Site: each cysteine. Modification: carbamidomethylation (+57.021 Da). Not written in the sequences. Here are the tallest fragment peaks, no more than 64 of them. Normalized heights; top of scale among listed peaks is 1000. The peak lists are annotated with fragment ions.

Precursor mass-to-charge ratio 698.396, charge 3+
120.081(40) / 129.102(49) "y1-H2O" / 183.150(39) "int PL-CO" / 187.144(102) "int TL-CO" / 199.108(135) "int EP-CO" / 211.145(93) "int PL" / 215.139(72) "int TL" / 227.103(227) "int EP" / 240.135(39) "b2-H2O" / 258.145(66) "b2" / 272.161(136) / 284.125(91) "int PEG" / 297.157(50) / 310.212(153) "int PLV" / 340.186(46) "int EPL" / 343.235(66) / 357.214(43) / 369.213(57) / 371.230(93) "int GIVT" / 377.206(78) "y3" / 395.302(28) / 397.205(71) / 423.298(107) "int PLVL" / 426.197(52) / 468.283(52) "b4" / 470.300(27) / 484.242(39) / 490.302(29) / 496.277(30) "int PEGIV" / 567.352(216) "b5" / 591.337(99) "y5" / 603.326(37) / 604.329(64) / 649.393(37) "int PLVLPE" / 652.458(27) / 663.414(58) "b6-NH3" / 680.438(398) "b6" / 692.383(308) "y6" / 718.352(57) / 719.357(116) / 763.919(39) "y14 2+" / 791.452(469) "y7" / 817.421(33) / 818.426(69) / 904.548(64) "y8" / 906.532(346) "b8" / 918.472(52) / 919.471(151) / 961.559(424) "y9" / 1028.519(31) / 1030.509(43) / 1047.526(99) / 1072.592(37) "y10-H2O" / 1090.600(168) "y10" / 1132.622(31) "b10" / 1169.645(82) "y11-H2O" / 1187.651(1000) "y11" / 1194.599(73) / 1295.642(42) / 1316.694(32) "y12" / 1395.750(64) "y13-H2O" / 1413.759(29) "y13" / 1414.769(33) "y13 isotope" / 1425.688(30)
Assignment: KEPLVLPEPEGIVTTLTEK
ID confidence: very strong
Mods: none
Theoretical neutral mass: 2092.1667 Da
Explained intensity: 78%
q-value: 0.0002
Source protein: Protein held out wings isoform X1 (LOC113496871, A0A7E5VUM9)
Organism: Trichoplusia ni
Measured neutral mass: 2092.166 Da

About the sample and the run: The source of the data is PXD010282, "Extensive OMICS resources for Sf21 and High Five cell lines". Species in the dataset: Spodoptera frugiperda and Trichoplusia ni. Digest: trypsin. Note that fragments of known charge are reported as if singly charged.